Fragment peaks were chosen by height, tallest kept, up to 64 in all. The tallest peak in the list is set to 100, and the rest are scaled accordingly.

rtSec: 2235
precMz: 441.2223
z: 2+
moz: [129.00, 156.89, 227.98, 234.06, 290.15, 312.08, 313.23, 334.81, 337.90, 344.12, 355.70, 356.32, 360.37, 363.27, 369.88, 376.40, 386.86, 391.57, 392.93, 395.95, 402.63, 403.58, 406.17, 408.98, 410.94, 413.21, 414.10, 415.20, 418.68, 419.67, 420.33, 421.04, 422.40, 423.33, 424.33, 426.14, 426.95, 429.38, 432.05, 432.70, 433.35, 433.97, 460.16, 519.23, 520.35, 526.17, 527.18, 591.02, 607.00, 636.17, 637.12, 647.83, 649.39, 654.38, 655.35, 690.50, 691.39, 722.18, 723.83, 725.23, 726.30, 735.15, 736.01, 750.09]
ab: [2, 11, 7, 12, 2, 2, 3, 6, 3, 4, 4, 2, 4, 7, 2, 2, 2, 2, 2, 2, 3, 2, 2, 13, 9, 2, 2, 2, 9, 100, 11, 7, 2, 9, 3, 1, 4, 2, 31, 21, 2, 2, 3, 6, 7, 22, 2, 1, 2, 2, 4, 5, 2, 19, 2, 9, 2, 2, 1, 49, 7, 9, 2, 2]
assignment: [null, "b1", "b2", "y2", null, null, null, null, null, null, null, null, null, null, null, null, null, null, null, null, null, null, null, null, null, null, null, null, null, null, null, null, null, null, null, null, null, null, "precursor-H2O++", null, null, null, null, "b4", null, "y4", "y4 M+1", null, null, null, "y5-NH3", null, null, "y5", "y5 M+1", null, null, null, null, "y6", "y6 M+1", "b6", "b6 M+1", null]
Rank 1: [Carbamyl]-LAQYESK (0.85)
Molecular formula: C38H60N10O14
Error: +1.1 ppm
Bond coverage: 6 of 6
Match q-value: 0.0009
Precursor neutral mass: 880.430 Da

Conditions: The analysed material came from Mus musculus. The sample: run type: fraction series; material: testis; extract: phosphopeptides, SCX-IMAC enrichment; fraction: 3. Proteolysis: trypsin. Precursors were fragmented using CID; instrument: LTQ Orbitrap. Low-resolution MS/MS; allow 0.5 m/z on fragment masses.